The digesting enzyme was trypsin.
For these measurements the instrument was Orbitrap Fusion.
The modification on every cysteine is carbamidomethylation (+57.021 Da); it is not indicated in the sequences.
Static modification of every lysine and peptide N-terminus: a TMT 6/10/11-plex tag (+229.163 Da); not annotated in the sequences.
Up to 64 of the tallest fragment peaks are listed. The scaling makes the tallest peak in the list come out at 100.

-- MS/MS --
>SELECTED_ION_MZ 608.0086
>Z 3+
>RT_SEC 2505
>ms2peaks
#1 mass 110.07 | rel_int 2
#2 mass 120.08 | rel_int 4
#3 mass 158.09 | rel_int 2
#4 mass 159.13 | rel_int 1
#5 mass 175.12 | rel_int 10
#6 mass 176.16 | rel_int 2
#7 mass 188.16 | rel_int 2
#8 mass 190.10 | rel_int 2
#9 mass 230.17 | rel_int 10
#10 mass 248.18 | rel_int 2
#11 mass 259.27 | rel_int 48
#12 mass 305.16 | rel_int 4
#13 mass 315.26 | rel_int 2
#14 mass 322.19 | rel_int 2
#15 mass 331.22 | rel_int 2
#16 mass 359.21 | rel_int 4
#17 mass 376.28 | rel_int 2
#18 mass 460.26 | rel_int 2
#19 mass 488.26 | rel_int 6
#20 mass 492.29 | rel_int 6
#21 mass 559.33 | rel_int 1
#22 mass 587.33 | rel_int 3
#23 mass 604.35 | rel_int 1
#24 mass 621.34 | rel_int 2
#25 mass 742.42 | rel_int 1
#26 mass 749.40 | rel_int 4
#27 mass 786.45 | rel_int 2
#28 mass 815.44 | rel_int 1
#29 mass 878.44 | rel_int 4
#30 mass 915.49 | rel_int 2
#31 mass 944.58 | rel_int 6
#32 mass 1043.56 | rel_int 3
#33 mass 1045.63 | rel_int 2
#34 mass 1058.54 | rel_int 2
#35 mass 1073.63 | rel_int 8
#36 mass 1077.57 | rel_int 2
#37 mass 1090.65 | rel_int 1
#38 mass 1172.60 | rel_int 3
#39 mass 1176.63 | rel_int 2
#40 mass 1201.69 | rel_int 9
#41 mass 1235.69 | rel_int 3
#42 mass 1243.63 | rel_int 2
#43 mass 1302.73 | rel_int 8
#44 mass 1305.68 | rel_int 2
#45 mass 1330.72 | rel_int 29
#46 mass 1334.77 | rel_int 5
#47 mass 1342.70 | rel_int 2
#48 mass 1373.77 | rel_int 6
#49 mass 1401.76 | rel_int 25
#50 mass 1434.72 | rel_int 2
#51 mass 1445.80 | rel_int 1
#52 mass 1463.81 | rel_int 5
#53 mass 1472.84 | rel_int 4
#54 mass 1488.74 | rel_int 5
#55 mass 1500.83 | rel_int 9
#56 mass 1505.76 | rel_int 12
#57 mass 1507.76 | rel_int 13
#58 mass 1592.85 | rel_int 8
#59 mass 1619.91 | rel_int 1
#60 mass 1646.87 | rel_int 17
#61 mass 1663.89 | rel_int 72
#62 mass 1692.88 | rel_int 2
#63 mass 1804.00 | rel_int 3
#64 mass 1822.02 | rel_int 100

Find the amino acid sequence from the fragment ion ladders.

The precursor at m/z 608.0086 with charge 3+ has a neutral mass of 1821.004 Da.

y ladder as read from the C-terminus, with water plus a proton (19.018) as the base:
y1 175.12: +156.10 = R
y2 322.19: +147.07 = F
y4 492.29: +170.10 = a gap, perhaps A + V, or G + L/I
y5 621.34: +129.05 = E
y6 749.40: +128.06 = Q
y7 878.44: +129.04 = E
y8 1235.69: +357.25 = K(+229.16)
y9 1334.77: +99.08 = V
y10 1463.81: +129.04 = E
MH+ exceeds the last y ion by 358.20, corresponding to E with the terminal +229.16

b ions read from the N-terminal end; the starting point is a proton (1.007):
b1 359.21: +358.20 = E with the terminal +229.16
b2 488.26: +129.05 = E
b3 587.33: +99.07 = V
b4 944.58: +357.25 = K(+229.16)
b5 1073.63: +129.05 = E
b6 1201.69: +128.06 = Q
b7 1330.72: +129.03 = E
b8 1401.76: +71.04 = A
b9 1500.83: +99.07 = V
From the last b ion to the whole peptide (MH+ - H2O): 303.17 = a gap, perhaps F + R

Spectrum assigned to EEVKEQEAVFR (calc. 1821.004 Da).

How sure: 99%
What each peak is: 1822.02 = parent+, 1330.72 = b7+, 1401.76 = b8+, 230.17 = cleaved tag, 175.12 = y1+, 1201.69 = b6+, 1500.83 = b9+, 1302.73 = a7+, 1073.63 = b5+, 492.29 = y4+, 944.58 = b4+, 488.26 = b2+, 1373.77 = a8+, 1463.81 = y10+, 1334.77 = y9+, 1472.84 = a9+, 749.40 = y6+, 120.08 = immonium F, 359.21 = b1+, 305.16 = y2-NH3+, 878.44 = y7+, 1235.69 = y8+, 587.33 = b3+, 331.22 = a1+, 1045.63 = a5+, 158.09 = y1-NH3+, 621.34 = y5+, 460.26 = a2+, 322.19 = y2+, 1445.80 = y10-H2O+, 815.44 = b10-H2O++, 559.33 = a3+